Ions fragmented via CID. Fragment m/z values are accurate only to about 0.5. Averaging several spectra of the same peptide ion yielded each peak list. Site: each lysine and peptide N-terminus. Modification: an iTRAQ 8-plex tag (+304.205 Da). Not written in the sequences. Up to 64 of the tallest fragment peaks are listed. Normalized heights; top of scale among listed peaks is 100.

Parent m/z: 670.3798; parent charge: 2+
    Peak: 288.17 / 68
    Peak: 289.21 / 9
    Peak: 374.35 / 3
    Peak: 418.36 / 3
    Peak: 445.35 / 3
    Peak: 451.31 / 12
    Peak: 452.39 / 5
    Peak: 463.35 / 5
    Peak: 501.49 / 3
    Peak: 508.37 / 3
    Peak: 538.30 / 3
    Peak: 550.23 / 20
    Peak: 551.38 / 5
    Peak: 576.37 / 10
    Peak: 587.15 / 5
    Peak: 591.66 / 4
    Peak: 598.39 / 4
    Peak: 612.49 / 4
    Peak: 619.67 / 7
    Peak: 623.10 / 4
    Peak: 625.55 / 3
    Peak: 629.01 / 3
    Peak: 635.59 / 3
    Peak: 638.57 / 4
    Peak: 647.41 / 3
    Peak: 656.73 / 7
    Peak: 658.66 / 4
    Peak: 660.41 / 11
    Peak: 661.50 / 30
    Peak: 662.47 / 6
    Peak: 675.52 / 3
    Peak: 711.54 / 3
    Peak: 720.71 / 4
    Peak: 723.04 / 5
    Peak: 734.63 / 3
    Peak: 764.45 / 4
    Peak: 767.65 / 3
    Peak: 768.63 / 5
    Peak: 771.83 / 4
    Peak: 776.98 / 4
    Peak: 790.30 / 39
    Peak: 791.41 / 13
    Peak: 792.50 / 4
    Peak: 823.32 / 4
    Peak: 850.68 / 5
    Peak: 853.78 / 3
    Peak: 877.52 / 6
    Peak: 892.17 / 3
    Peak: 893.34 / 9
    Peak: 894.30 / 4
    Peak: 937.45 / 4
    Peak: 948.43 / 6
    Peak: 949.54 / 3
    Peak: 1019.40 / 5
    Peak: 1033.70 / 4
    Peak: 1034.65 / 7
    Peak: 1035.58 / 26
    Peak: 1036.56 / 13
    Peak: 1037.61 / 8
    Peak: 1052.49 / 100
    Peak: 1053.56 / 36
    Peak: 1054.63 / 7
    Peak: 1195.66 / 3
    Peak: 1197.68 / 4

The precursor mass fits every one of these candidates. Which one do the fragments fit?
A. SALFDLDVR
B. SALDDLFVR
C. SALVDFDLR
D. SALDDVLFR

Option C.

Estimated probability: 0.99
Peak identities: 288.17 is y2, 550.23 is y4, 764.45 is y6, 877.52 is y7, 948.43 is y8, 463.35 is b2, 576.37 is b3, 675.52 is b4, 790.30 is b5, 937.45 is b6, 1052.49 is b7, 445.35 is b2-H2O, 661.50 is parent-H2O^2, 551.38 is y4 isotope, 791.41 is b5 isotope, 949.54 is y8 isotope, 1053.56 is b7 isotope